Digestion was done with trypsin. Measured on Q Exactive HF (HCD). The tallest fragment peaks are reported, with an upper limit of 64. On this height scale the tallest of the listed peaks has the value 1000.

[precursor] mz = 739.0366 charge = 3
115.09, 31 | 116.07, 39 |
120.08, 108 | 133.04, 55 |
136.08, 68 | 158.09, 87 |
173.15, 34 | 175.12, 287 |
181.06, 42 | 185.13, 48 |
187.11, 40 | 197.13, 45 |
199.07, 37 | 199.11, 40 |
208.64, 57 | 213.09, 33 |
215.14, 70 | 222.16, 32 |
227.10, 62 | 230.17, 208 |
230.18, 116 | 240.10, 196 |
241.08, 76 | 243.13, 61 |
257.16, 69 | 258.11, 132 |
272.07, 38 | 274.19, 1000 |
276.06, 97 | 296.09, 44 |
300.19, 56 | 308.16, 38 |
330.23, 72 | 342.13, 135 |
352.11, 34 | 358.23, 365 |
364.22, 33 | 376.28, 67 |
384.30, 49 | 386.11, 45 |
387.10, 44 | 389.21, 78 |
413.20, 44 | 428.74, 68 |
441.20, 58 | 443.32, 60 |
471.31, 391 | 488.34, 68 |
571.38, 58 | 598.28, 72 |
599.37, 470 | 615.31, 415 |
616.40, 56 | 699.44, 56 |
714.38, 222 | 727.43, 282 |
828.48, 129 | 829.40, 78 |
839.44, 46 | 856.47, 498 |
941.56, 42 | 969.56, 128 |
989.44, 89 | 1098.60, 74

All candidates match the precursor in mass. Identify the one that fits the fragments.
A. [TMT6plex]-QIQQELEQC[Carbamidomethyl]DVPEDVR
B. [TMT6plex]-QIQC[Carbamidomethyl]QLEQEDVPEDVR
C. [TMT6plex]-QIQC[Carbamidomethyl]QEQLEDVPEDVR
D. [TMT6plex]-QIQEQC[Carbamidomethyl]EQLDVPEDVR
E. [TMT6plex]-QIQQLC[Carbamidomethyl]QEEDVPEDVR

Answer: A, [TMT6plex]-QIQQELEQC[Carbamidomethyl]DVPEDVR.

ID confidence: 0.99
Ions assigned:
mz,ion
133.04,C(cam) immonium
158.09,y1-NH3
175.12,y1
197.13,int VP
199.11,int PE-CO
215.14,int EL-CO
227.10,int PE
230.17,intact tag
240.10,int QE-H2O
243.13,int EL
257.16,y2-NH3
258.11,int QE
274.19,y2
276.06,int C[Carbamidomethyl]D
308.16,y5++
330.23,a1
342.13,int PED
358.23,b1
389.21,y3
441.20,int DVPE
443.32,a2
471.31,b2
571.38,a3
598.28,y5-NH3
599.37,b3
615.31,y5
699.44,a4
714.38,y6
727.43,b4
828.48,a5
829.40,y7
839.44,b5-NH3
856.47,b5
941.56,a6
969.56,b6
989.44,y8
1098.60,b7